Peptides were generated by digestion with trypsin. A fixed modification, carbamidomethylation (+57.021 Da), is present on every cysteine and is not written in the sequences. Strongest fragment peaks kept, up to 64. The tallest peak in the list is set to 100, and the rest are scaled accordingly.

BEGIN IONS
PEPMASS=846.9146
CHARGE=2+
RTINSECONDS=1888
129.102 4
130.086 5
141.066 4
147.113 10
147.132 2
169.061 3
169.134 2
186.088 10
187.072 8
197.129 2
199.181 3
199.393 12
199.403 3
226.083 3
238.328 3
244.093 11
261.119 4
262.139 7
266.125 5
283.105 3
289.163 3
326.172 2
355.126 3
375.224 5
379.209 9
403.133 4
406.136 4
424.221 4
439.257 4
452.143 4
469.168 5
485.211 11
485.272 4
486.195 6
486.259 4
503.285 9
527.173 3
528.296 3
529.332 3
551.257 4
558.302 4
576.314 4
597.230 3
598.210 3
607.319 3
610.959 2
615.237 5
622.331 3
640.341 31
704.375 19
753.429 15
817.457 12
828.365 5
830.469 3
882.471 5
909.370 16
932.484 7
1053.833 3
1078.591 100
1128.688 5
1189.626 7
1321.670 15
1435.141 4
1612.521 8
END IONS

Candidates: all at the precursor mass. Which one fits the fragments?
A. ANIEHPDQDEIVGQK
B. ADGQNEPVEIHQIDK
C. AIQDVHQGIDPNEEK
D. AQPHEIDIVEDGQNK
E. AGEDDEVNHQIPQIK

Choice B, ADGQNEPVEIHQIDK.

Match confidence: 0.99
Fragment annotation: y1-H2O = 129.102 | y1-NH3 = 130.086 | y1 = 147.113 | b2-H2O = 169.061 | internal-PV-CO = 169.134 | internal-GQ = 186.088 | b2 = 187.072 | internal-PV = 197.129 | b3-H2O = 226.083 | b3 = 244.093 | y2 = 262.139 | internal-HQ = 266.125 | internal-EPV = 326.172 | b4-NH3 = 355.126 | y3 = 375.224 | internal-IHQ = 379.209 | internal-PVEI = 439.257 | b5-NH3 = 469.168 | y4-H2O = 485.272 | b5 = 486.195 | y4-NH3 = 486.259 | y4 = 503.285 | internal-PVEIH = 576.314 | b6-H2O = 597.230 | b6-NH3 = 598.210 | b6 = 615.237 | y5-H2O = 622.331 | y5 = 640.341 | internal-PVEIHQ = 704.375 | y6 = 753.429 | y7 = 882.471 | y9 = 1078.591 | y10-H2O = 1189.626 | y11 = 1321.670